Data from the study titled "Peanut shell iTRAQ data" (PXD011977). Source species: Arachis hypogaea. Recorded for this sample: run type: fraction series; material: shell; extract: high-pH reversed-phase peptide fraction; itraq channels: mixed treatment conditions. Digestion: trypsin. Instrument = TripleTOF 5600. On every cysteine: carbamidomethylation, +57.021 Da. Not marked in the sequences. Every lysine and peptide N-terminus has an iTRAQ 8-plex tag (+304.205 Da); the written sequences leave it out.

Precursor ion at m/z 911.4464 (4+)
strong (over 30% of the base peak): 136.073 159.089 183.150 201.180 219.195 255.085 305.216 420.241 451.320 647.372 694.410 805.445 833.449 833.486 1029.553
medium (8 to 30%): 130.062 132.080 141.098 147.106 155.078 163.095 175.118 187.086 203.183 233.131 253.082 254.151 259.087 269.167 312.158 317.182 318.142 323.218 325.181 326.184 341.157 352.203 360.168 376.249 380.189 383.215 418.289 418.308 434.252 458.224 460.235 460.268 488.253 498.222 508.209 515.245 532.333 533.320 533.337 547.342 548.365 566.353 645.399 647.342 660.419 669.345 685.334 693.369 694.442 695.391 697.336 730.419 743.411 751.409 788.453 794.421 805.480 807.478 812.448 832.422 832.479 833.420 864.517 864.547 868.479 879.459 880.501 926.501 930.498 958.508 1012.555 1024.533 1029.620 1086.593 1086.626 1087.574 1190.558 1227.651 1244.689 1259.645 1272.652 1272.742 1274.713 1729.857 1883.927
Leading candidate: DINWPVGWPIGGYPGPQGPYYCGIGADK
Confidence in the match: 99%
Mods: only the fixed ones | Chemical formula: C156[13C]14H244N40[15N]2O45S | Calculated monoisotopic mass: 3641.8227 Da | Organism: Arachis hypogaea
Fragment ions: 159.089: imm(W) | 254.151: int. PVG | 305.216: intact tag | 420.241: b1+ | 451.320: y1+ | 488.253: int. PIGGY | 533.320: b2+ | 566.353: y2+ | 647.372: b3+ | 694.410: y4+ | 807.478: y5+ | 833.449: b4+ | 864.517: y6+ | 930.498: b5+ | 1012.555: b6-NH3+ | 1024.533: y7+ | 1029.553: b6+ | 1086.593: b7+ | 1272.652: b8+ | 1729.857: y13+ | 1883.927: y15+